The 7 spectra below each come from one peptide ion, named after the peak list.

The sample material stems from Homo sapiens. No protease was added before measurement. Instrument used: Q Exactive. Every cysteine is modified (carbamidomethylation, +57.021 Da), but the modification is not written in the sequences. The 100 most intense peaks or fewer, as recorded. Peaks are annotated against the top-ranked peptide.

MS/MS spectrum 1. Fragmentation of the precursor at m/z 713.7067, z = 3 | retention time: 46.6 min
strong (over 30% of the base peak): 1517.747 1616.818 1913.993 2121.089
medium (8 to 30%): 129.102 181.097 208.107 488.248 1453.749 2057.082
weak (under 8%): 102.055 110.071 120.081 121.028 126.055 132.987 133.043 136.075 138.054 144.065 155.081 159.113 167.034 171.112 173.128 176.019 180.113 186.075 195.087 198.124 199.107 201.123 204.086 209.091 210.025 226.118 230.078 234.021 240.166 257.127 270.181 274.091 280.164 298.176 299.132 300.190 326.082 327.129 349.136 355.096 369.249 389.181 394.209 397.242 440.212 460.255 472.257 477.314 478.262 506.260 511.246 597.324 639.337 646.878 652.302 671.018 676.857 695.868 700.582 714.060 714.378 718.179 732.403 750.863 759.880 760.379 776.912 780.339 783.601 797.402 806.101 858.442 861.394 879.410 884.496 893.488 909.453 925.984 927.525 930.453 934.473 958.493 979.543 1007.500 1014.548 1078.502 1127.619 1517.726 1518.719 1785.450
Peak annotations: y14 (1517.75) | y15 (1616.82) | y18 (1913.99) | b2-H2O (208.11) | y14-CH4SO (1453.75) | internal-PT-H2O (181.10) | internal-PTV (298.18) | internal-TVV (300.19) | b10-H2O (930.45) | internal-AV (171.11) | internal-TV (201.12) | y7 (879.41) | y2 (326.08) | internal-PTV-H2O (280.16) | b5-NH3 (506.26) | b2-NH3 (209.09) | internal-PT (199.11) | internal-PTVV (397.24) | y8 (1007.50) | y9-CH4SO (1014.55) | y16²⁺ (858.44) | y6 (780.34) | internal-PGGD (327.13) | y14-NH3²⁺ (750.86) | y5 (652.30) | C(cam) immonium (133.04) | b2 (226.12) | y19³⁺ (671.02) | a2 (198.12) | internal-PGGDLA (511.25) | internal-TV-CO (173.13) | y7²⁺ (440.21) | y1-CH4SO (102.06) | internal-GGD (230.08) | internal-PG (155.08)
Likeliest peptide: QPPTVVPGGDLAKVQRAVCM[Oxidation]
Match probability: 90%
PTMs: oxidation on M20 | Theoretical neutral mass: 2138.0976 Da | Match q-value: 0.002 | Observed mass: 2138.098 Da

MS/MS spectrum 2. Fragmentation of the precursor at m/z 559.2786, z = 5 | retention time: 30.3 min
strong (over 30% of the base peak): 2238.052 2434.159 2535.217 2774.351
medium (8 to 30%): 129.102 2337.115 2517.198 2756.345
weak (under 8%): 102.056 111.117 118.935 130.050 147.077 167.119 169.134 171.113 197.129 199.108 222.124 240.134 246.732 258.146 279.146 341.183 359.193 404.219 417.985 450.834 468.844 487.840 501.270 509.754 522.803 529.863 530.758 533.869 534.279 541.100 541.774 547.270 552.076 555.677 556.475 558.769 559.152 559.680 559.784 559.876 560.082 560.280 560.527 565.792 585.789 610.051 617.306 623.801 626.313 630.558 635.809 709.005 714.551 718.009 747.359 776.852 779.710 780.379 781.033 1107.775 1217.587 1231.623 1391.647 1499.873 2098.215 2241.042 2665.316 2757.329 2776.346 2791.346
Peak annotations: y20 (2434.16) | y21 (2535.22) | y18 (2238.05) | y19 (2337.12) | y21-H2O (2517.20) | y20²⁺ (1217.59) | b2-H2O (240.13) | y10 (1231.62) | y11 (1391.65) | p-H2O⁵⁺ (555.68) | b3-H2O (341.18) | internal-PV-CO (169.13) | y8²⁺ (501.27) | y9²⁺ (565.79) | internal-TP-CO (171.11) | internal-PV (197.13) | y19³⁺ (779.71) | a1 (102.06) | b2 (258.15) | b3 (359.19) | internal-TP (199.11)
Likeliest peptide: EKTPVSDRVTKCCTESLVNRRPC
Match probability: 90%
PTMs: only the fixed ones | Theoretical neutral mass: 2791.3528 Da | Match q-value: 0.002 | Observed mass: 2791.357 Da

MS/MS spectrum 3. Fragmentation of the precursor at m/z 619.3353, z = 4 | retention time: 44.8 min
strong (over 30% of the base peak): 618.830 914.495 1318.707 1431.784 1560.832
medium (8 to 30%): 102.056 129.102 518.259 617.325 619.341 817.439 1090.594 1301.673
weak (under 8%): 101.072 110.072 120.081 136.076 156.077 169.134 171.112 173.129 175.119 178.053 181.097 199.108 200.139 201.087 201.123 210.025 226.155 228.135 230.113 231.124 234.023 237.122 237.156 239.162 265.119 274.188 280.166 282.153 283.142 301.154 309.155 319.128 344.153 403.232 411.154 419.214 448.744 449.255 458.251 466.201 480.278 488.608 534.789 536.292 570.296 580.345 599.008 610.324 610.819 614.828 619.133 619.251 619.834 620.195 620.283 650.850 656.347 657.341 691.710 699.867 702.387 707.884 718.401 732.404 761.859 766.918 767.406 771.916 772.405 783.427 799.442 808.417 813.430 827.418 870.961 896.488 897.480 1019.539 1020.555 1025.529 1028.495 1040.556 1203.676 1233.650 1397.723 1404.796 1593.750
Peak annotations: b12 (1318.71) | b14 (1560.83) | y8 (914.50) | b13 (1431.78) | y5 (617.33) | y4 (518.26) | y7 (817.44) | b10 (1090.59) | E immonium (102.06) | b12-NH3 (1301.67) | y2 (274.19) | internal-PT (199.11) | internal-PT-H2O (181.10) | internal-AV (171.11) | y8-H2O (896.49) | b5 (536.29) | internal-TV (201.12) | y3 (403.23) | b11 (1203.68) | b14-NH3²⁺ (772.41) | b16-H2O²⁺ (870.96) | H immonium (110.07) | internal-RAVM (458.25) | y18²⁺ (1019.54) | internal-TV-CO (173.13) | b3-NH3 (283.14) | y9-H2O (1025.53) | y1 (175.12) | y8-H2O²⁺ (448.74) | p-H2O⁴⁺ (614.83) | b4-H2O (419.21) | b9²⁺ (480.28) | b14-H2O²⁺ (771.92) | b13-NH3²⁺ (707.88) | b3-H2O (282.15) | b12-H2O²⁺ (650.85) | b21³⁺ (767.41) | y10-NH3²⁺ (570.30)
Likeliest peptide: NGKHVPRAVMIDLEPTVVDEVR
Match probability: 99%
PTMs: none | Theoretical neutral mass: 2473.3111 Da | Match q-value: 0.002 | Observed mass: 2473.312 Da

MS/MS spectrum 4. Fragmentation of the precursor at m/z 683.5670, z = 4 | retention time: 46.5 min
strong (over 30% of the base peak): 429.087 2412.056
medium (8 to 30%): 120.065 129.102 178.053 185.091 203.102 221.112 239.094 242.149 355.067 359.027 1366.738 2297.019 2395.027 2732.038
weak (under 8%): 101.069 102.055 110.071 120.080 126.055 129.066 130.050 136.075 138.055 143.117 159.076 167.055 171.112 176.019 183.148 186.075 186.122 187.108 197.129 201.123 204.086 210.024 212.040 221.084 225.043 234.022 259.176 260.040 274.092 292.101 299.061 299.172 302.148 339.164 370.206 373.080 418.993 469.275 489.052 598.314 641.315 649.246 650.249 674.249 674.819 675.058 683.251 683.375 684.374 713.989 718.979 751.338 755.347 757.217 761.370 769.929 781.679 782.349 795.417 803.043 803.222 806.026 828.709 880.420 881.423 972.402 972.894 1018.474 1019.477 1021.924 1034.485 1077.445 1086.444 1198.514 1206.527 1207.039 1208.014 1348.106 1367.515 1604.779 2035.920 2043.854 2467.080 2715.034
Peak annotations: b19 (2412.06) | y1 (120.07) | y2 (221.11) | b19-NH3 (2395.03) | y2-H2O (203.10) | b3 (242.15) | b18 (2297.02) | Y immonium (136.08) | b19²⁺ isotope (1207.04) | b19²⁺ (1206.53) | y1-H2O (102.06) | F immonium (120.08) | b4 (370.21) | a2 (101.07) | b16 (2035.92) | H immonium (110.07) | b16²⁺ (1018.47) | b5 (469.28) | internal-VT (201.12) | internal-GLQ (299.17) | internal-GL-CO (143.12) | internal-GL (171.11) | b2 (129.07)
Likeliest peptide: AGLQVYNKCWKFEHCNFNDVTT
Match probability: 90%
PTMs: only the fixed ones | Theoretical neutral mass: 2730.2319 Da | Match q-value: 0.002 | Observed mass: 2730.239 Da

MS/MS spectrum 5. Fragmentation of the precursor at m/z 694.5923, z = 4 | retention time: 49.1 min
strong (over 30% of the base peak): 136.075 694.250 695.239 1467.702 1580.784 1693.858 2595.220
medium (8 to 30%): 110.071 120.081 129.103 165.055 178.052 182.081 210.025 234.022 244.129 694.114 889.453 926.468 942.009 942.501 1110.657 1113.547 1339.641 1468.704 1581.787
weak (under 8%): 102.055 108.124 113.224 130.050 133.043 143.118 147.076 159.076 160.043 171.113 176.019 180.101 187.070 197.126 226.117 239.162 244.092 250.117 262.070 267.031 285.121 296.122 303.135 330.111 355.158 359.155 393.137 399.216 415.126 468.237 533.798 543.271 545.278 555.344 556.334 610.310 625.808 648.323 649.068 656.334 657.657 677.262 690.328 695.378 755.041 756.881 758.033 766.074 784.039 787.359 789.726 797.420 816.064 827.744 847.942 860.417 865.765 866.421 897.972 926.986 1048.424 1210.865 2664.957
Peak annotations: b12 (1467.70) | b13 (1580.78) | b14 (1693.86) | Y immonium (136.08) | b13 isotope (1581.79) | b9 (1113.55) | F immonium (120.08) | y1 (182.08) | b11 (1339.64) | H immonium (110.07) | b15-NH3²⁺ (889.45) | b12 isotope (1468.70) | b16²⁺ (926.47) | internal-PEQ (355.16) | b15²⁺ (897.97) | y2 (296.12) | y3-NH3 (393.14) | internal-TG (159.08) | p-NH3⁴⁺ (690.33) | internal-PYRQ (545.28) | internal-DA (187.07) | E immonium (102.06)
Likeliest peptide: NGPYRQLFHPEQLITGKEDAANNY
Match probability: 90%
PTMs: none | Theoretical neutral mass: 2774.3412 Da | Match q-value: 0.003 | Observed mass: 2774.340 Da

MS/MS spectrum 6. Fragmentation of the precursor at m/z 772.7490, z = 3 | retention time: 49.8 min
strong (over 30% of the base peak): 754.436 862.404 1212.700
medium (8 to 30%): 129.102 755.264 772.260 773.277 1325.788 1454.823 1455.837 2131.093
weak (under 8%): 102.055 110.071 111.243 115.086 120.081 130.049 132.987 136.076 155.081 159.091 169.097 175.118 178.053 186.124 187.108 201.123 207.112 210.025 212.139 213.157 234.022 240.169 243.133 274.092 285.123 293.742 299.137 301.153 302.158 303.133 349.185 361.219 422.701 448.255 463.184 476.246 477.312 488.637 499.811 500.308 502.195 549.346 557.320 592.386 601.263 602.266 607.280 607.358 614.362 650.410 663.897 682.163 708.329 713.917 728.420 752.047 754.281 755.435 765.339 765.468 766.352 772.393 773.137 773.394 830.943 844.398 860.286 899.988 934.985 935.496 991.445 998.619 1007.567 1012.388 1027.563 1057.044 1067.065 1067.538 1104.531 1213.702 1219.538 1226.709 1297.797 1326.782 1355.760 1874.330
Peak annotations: y8 (862.40) | b7-H2O (754.44) | b11 (1212.70) | b13 (1454.82) | y19 (2131.09) | b12 (1325.79) | b13 isotope (1455.84) | b2 (186.12) | y7 (765.34) | y9 (991.45) | a12 (1297.80) | y8-H2O²⁺ (422.70) | Y immonium (136.08) | y17²⁺ (934.99) | y3 (361.22) | b4 (448.26) | internal-PG (155.08) | y6 (708.33) | y11 (1219.54) | y4 (476.25) | b9 (998.62) | y19-H2O²⁺ (1057.04) | y10 (1104.53) | y1 (175.12) | b10²⁺ (549.35) | y5 (607.28) | E immonium (102.06) | y8-H2O (844.40) | b9²⁺ (499.81) | internal-LE (243.13) | internal-PGTMD (502.20) | internal-SV (187.11) | b2-NH3 (169.10) | b3 (349.19) | internal-LV (213.16) | b11 isotope (1213.70) | b12 isotope (1326.78) | b7-H2O isotope (755.44)
Likeliest peptide: GKYVPRAILVDLEPGTMDSVR
Match probability: 99%
PTMs: none | Theoretical neutral mass: 2315.2308 Da | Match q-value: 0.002 | Observed mass: 2315.225 Da

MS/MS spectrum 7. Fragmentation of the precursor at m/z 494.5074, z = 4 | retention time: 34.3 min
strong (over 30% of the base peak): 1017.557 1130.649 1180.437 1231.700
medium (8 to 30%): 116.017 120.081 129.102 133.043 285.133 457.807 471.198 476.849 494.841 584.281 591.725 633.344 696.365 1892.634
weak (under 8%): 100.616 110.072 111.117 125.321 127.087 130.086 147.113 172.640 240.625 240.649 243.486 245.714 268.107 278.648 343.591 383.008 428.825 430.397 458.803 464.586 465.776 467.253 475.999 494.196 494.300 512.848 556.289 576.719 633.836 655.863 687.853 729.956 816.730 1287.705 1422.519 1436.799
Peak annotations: y8 (1017.56) | y10 (1231.70) | y9 (1130.65) | b2 (285.13) | b5 (584.28) | b4 (471.20) | C(cam) immonium (133.04) | y1-H2O (129.10) | F immonium (120.08) | y11²⁺ (696.37) | y11-NH3²⁺ (687.85) | a5 (556.29) | y1 (147.11) | H immonium (110.07) | y1-NH3 (130.09) | y11³⁺ (464.59) | y7²⁺ (465.78)
Likeliest peptide: FHADICTLSEKERQIK
Match probability: 99%
PTMs: only the fixed ones | Theoretical neutral mass: 1973.9993 Da | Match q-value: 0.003 | Observed mass: 1974.000 Da